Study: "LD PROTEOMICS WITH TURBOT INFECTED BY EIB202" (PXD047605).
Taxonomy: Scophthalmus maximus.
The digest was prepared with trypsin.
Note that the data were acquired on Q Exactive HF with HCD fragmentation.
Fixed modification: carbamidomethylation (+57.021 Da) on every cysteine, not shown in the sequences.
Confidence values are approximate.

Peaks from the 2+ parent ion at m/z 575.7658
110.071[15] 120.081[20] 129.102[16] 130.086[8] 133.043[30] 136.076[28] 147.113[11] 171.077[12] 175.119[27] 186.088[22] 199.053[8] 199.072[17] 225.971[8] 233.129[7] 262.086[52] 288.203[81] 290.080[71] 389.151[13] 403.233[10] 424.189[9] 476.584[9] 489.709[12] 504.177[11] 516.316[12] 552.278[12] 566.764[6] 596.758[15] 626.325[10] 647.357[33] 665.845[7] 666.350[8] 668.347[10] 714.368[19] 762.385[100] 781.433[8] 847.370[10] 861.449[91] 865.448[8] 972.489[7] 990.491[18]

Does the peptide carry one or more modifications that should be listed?
None to report.

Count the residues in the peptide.
Its length is 9 residues.

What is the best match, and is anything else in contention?
CEVDMLDIR - very high, 99%

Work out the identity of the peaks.
* 133.043 = a1
* 175.119 = y1
* 262.086 = a2
* 288.203 = y2
* 290.080 = b2
* 389.151 = b3
* 403.233 = y3
* 504.177 = b4
* 516.316 = y4
* 566.764 = prec-H2O++
* 647.357 = y5
* 762.385 = y6
* 861.449 = y7
* 972.489 = y8-H2O
* 990.491 = y8

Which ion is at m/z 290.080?
The ion b2 gives the peak at m/z 290.080; it corresponds to the first 2 residues (CE), charge 1+.

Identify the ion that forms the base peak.
The peak at m/z 762.385 comes from y6, that is, the last 6 residues (DMLDIR), charge 1+.